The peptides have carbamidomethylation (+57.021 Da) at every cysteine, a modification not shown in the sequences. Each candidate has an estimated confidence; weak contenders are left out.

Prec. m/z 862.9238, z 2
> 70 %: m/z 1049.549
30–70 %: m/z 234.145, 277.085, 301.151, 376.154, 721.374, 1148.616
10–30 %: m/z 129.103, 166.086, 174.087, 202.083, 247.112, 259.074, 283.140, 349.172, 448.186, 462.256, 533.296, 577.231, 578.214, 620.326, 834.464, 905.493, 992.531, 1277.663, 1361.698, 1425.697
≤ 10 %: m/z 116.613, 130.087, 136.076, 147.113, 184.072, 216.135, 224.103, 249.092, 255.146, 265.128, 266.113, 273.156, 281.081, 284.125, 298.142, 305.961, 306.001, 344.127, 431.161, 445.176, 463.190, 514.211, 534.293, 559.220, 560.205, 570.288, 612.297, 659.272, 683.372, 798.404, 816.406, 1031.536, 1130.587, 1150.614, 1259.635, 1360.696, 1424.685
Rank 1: NSVM(ox)EVGSALTSALDSK 0.99
Modifications: oxidation on M4
Elemental formula: C70H121N19O29S
Calculated mass: 1723.8298 Da
Error: +1.9 ppm
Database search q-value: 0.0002
Protein: Stage II sporulation protein P (spoIIP, Q182F7)
Residues: 162-178
Peaks accounted for: 147.113 -> y1; 234.145 -> y2; 349.172 -> y3; 462.256 -> y4; 533.296 -> y5; 620.326 -> y6; 721.374 -> y7; 834.464 -> y8; 905.493 -> y9; 992.531 -> y10; 1049.549 -> y11; 1148.616 -> y12; 1277.663 -> y13; 1424.685 -> y14; 202.083 -> b2; 301.151 -> b3; 448.186 -> b4; 577.231 -> b5; 129.103 -> y1-H2O; 130.087 -> y1-NH3; 216.135 -> y2-H2O; 1031.536 -> y11-H2O; 1360.696 -> y14-CH4SO; 184.072 -> b2-H2O; 283.140 -> b3-H2O; 284.125 -> b3-NH3; 431.161 -> b4-NH3; 559.220 -> b5-H2O; 560.205 -> b5-NH3; 612.297 -> b6-CH4SO; 659.272 -> b6-NH3; 174.087 -> a2; 273.156 -> a3; 247.112 -> internal-VM(ox); 249.092 -> internal-M(ox)E-CO; 259.074 -> internal-M(ox)E-H2O; 277.085 -> internal-M(ox)E; 376.154 -> internal-VM(ox)E; 463.190 -> internal-SVM(ox)E; 1361.698 -> y14-CH4SO M+1; 1425.697 -> y14 M+1

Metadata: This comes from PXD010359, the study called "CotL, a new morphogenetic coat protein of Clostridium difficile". Sample from Clostridioides difficile 630. Protein cleavage by trypsin. Peptides were fragmented with HCD and the spectra were recorded on Q Exactive HF.